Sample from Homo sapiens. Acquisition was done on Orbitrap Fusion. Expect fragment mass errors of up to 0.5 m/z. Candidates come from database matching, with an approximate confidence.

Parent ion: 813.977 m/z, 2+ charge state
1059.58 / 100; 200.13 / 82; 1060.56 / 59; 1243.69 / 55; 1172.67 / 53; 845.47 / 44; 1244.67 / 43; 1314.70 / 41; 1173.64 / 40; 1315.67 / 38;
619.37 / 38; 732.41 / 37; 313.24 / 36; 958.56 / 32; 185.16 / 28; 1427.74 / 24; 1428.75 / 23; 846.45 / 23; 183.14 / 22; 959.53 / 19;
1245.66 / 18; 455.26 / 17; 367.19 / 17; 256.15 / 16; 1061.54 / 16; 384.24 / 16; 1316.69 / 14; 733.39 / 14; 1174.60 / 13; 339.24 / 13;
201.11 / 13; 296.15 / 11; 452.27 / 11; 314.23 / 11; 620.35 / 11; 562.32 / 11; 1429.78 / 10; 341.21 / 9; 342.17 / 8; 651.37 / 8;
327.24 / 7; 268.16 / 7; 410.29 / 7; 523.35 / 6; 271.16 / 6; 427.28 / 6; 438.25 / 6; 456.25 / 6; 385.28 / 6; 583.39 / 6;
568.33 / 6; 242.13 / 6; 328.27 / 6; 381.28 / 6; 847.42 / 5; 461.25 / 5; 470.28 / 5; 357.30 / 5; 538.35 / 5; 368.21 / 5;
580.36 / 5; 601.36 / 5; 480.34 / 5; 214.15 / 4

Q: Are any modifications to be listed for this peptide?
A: Yes: a heavy SILAC label on R15.

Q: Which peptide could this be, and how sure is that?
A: AQLAAITLIIGTFER[+10.0083], near certain

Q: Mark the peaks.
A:
| m/z | ion |
|---|---|
| 185.16 | y1 |
| 461.25 | y3 |
| 562.32 | y4 |
| 619.37 | y5 |
| 732.41 | y6 |
| 845.47 | y7 |
| 958.56 | y8 |
| 1059.58 | y9 |
| 1172.67 | y10 |
| 1243.69 | y11 |
| 1314.70 | y12 |
| 1427.74 | y13 |
| 200.13 | b2 |
| 313.24 | b3 |
| 384.24 | b4 |
| 455.26 | b5 |
| 568.33 | b6 |
| 601.36 | y5-H2O |
| 183.14 | b2-NH3 |
| 367.19 | b4-NH3 |
| 438.25 | b5-NH3 |
| 651.37 | b7-H2O |
| 427.28 | a5 |
| 296.15 | b3-NH3 or y2-H2O |
| 368.21 | b4-NH3 13C |
| 456.25 | b5 13C |
| 620.35 | y5 13C |
| 733.39 | y6 13C |
| 846.45 | y7 13C |
| 959.53 | y8 13C |
| 1060.56 | y9 13C |
| 1173.64 | y10 13C |
| 1244.67 | y11 13C |
| 1315.67 | y12 13C |
| 1428.75 | y13 13C |

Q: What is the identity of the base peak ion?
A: The ion y9 gives the peak at m/z 1059.58; it corresponds to the last 9 residues (TLIIGTFER), charge 1+.

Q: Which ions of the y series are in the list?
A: y1, y3, y4, y5, y6, y7, y8, y9, y10, y11, y12 and y13.

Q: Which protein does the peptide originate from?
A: Vacuolar protein sorting-associated protein 35 (VPS35, Q96QK1), residues 623 to 637.

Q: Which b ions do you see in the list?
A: b2, b3, b4, b5 and b6.